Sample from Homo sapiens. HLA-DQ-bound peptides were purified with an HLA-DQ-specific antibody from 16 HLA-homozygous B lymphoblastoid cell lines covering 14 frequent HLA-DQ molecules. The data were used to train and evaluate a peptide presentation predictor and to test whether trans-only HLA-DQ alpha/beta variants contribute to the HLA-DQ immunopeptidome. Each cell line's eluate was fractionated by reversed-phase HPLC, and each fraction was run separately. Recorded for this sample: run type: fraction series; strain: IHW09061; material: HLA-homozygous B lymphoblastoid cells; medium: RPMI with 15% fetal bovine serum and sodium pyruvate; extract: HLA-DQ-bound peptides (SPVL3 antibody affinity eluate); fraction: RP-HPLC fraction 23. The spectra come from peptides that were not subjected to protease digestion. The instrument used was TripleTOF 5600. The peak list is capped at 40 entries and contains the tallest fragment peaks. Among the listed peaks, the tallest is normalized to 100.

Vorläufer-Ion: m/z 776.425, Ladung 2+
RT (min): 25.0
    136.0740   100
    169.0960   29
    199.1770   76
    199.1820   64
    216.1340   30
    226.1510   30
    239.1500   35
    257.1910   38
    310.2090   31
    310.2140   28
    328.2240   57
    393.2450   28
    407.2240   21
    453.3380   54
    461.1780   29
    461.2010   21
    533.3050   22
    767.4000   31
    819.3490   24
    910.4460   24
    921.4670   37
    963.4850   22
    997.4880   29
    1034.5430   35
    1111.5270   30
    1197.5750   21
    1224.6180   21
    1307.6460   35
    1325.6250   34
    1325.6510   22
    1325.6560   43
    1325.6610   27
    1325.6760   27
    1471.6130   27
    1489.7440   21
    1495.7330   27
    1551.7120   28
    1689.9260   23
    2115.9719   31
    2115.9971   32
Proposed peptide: IITINSFGTELSKE
How sure: low
Could also be: IITLNSFGTELSKE [low]
Leucine and isoleucine cannot be told apart here.
Precursor neutral mass: 1550.835 Da
Fragment matches, taking the likeliest candidate:
a2: 199.18
b3-H2O: 310.21
b3: 328.22
parent-H2O 2+: 767.40
y8: 910.45
y9: 997.49
y10: 1111.53
y11: 1224.62
y12-H2O: 1307.65
y12: 1325.66